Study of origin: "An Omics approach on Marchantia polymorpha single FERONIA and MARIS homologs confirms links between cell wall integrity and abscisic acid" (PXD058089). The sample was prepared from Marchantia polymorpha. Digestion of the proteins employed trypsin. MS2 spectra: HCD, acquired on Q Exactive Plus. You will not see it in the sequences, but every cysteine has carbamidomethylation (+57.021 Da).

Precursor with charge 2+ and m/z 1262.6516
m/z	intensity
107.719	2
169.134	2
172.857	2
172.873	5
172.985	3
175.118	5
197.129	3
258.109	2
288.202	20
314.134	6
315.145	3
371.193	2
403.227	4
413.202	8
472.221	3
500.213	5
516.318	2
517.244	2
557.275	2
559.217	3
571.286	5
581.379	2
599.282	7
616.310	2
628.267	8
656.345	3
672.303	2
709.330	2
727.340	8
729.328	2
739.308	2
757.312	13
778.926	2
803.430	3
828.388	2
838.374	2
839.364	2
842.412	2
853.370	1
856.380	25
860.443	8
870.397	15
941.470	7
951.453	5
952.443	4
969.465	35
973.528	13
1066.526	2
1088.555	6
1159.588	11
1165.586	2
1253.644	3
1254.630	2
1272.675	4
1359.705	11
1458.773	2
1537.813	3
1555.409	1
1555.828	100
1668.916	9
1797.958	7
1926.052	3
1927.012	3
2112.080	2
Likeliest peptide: VPTDWQEIPVSIADLGGTEIDLR (prob. 99%)
Chemical formula: C112H178N28O38; Precursor mass error: +1.2 ppm; Bonds covered: 18 of 22; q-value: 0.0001; Source protein: PsbP C-terminal domain-containing protein (AXG93_4689s1060, A0A176WLW7); Position in protein: 134-156
Labelled peaks: 1555.828: y15+, 969.465: b8+, 856.380: b7+, 288.202: y2+, 757.312: internal-PTDWQE, 973.528: y9+, 1159.588: y11+, 1359.705: y13+, 1668.916: y16+, 628.267: internal-PTDWQ, 413.202: b4+, 727.340: b6+, 860.443: y8+, 941.470: a8+, 1797.958: y17+, 599.282: b5+, 314.134: internal-PTD, 1088.555: y10+, 571.286: y11-H2O++, 951.453: b8-H2O+, 175.118: y1+, 500.213: internal-PTDW, 952.443: b8-NH3+, 403.227: y3+, 1272.675: y12+, 197.129: b2+, 1537.813: y15-H2O+, 315.145: internal-WQ, 1253.644: precursor-H2O++, 559.217: internal-DWQE, 803.430: y7+, 516.318: y4+, 828.388: a7+, 169.134: a2+, 838.374: b7-H2O+, 1165.586: b10+, 371.193: internal-QEI, 1458.773: y14+, 839.364: b7-NH3+, 1066.526: b9+, 2112.080: y19+, 709.330: b6-H2O+, 258.109: internal-QE